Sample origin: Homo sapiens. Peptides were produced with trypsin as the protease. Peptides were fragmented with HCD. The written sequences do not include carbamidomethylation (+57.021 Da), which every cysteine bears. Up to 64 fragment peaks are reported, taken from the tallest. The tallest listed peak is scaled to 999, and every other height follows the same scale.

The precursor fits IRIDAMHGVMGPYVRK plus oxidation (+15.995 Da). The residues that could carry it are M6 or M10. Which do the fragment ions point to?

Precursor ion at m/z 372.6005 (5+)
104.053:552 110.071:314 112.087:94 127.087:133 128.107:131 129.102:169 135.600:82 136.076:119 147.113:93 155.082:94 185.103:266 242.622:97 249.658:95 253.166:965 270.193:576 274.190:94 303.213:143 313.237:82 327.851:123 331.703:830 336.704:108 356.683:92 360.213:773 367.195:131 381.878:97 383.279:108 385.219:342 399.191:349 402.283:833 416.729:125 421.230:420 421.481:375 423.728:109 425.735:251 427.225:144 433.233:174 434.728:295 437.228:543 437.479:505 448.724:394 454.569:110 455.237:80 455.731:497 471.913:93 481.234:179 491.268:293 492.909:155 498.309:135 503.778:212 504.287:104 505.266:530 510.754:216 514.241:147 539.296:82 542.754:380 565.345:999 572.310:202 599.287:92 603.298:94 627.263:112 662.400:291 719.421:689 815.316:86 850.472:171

y7^2 at 425.735, b8^2 at 455.731 and b9^2 at 505.266 will fit M6 but will not fit M10. The modification lies on M6, hence IRIDAM[Oxidation]HGVMGPYVRK.

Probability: 0.99
Labelled peaks: y1 at 147.113, y2 at 303.213, y3 at 402.283, y4 at 565.345, y5 at 662.400, y5^2 at 331.703, y6 at 719.421, y6^2 at 360.213, y7 at 850.472, y7^2 at 425.735, y9^2 at 503.778, y10^2 at 572.310, y10^3 at 381.878, y12^3 at 454.569, y13^3 at 492.909, b2 at 270.193, b2^2 at 135.600, b3 at 383.279, b4 at 498.309, b4^2 at 249.658, b7^2 at 427.225, b8^2 at 455.731, b9^2 at 505.266, b11^2 at 599.287, y1-H2O at 129.102, b2-NH3 at 253.166, b2-NH3^2 at 127.087, int(GP) at 155.082, int(RID) at 385.219, immonium M at 104.053, immonium H at 110.071, immonium R-NH3 at 112.087, immonium Y at 136.076